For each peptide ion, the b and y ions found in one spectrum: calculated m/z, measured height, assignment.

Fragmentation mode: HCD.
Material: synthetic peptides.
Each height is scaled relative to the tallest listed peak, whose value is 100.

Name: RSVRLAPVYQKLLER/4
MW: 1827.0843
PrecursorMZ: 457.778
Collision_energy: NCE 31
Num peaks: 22
175.119 24 y1+
250.159 3 b4++
265.668 4 y4++
304.162 11 y2+
306.701 1 b5++
329.716 9 y5++
342.219 20 b6++
390.746 3 b7++
417.246 58 y3+
440.280 100 b8++
471.289 20 b12+++
475.277 2 y7++
508.984 2 b13+++
521.811 90 b9++
530.330 93 y4+
558.002 1 y14+++
573.338 6 y9++
585.841 56 b10++
649.888 18 b11++
658.425 28 y5+
786.483 6 y6+
949.547 1 y7+

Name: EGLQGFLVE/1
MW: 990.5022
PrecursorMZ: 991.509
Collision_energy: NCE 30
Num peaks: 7
187.071 40 b2+
247.129 35 y2+
300.155 67 b3+
428.214 42 b4+
485.235 37 b5+
632.304 100 b6+
745.388 79 b7+

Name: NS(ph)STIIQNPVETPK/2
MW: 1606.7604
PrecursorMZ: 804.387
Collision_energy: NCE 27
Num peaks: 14
244.166 19 y2+
282.049 6 b2+
345.213 22 y3+
470.128 8 b4+
474.256 7 y4+
583.212 6 b5+
670.377 33 y6+
696.296 3 b6+
784.420 41 y7+
912.479 69 y8+
1025.563 100 y9+
1138.647 34 y10+
1239.694 16 y11+
1326.726 5 y12+

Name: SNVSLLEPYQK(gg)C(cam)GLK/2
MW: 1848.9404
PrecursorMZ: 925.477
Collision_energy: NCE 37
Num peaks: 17
147.113 11 y1+
202.082 100 b2+
260.197 2 y2+
301.151 27 b3+
317.218 8 y3+
388.183 14 b4+
477.249 33 y4+
501.267 6 b5+
554.284 6 y8++
614.351 4 b6+
719.387 38 y5+
847.445 15 y6+
1010.509 15 y7+
1107.562 85 y8+
1236.604 15 y9+
1349.688 13 y10+
1549.804 3 y12+

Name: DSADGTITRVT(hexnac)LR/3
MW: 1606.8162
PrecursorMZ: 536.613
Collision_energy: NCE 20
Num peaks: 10
203.066 16 b2+
274.103 3 b3+
389.130 4 b4+
474.777 2 y6++
531.319 3 y7++
581.843 3 y8++
610.354 26 y9++
667.867 59 y10++
703.386 100 y11++
746.902 2 y12++

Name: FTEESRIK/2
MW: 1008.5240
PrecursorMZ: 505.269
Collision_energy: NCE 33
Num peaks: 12
147.113 13 y1+
249.123 20 b2+
260.197 4 y2+
378.166 2 b3+
381.211 6 y6++
416.298 2 y3+
431.735 30 y7++
503.330 31 y4+
632.373 39 y5+
750.342 6 b6+
761.415 100 y6+
862.463 54 y7+

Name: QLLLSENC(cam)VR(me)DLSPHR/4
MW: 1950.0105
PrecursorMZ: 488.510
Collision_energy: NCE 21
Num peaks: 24
205.119 7 y3++
242.150 10 b2+
248.635 1 y4++
305.177 8 y5++
355.234 6 b3+
385.201 2 y9+++
409.231 20 y3+
423.216 8 y10+++
447.749 5 y7++
466.230 11 y11+++
468.318 4 b4+
495.241 100 y12+++
496.263 10 y4+
497.283 10 y8++
532.935 54 y13+++
570.630 21 y14+++
577.298 19 y9++
608.325 3 y15+++
634.320 36 y10++
671.843 6 b11++
698.841 10 y11++
728.385 1 b12++
742.357 38 y12++
798.899 3 y13++

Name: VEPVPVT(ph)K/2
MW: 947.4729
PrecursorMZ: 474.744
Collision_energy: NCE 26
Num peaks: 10
147.113 4 y1+
229.118 66 b2+
262.628 1 y4++
326.171 2 b3+
328.127 1 y2+
360.688 42 y6++
425.239 2 b4+
524.248 60 y4+
720.369 100 y6+
849.412 1 y7+